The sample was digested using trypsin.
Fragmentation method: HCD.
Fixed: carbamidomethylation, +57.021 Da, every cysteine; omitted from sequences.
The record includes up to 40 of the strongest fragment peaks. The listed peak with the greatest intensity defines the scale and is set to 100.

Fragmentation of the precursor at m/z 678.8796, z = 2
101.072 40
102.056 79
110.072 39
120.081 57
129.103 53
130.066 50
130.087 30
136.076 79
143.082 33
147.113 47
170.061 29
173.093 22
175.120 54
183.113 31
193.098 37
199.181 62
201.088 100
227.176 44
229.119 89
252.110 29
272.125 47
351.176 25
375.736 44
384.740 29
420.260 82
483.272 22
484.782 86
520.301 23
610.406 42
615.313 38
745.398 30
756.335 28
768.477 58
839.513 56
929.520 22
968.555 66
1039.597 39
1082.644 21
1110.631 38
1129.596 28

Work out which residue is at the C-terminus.
Valine (V)

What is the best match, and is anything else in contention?
RQVLLSAAEAAEV - 0.99

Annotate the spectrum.
101.072 [imm(Q)] | 102.056 [imm(E)] | 229.119 [y2-H2O] | 272.125 [internal-AAE] | 375.736 [b7-H2O²⁺] | 384.740 [b7²⁺] | 420.260 [b8²⁺] | 484.782 [b9²⁺] | 520.301 [b10²⁺] | 610.406 [b5] | 768.477 [b7] | 839.513 [b8] | 968.555 [b9] | 1039.597 [b10] | 1110.631 [b11]

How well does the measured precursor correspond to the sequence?
We calculate m/z 678.8777, so the error is +2.8 ppm.

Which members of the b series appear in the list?
b5, b7, b8, b9, b10 and b11.

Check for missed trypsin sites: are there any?
1 missed, following R1.

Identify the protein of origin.
T-complex protein 1 subunit beta (CCT2, P78371), residues 501 to 513.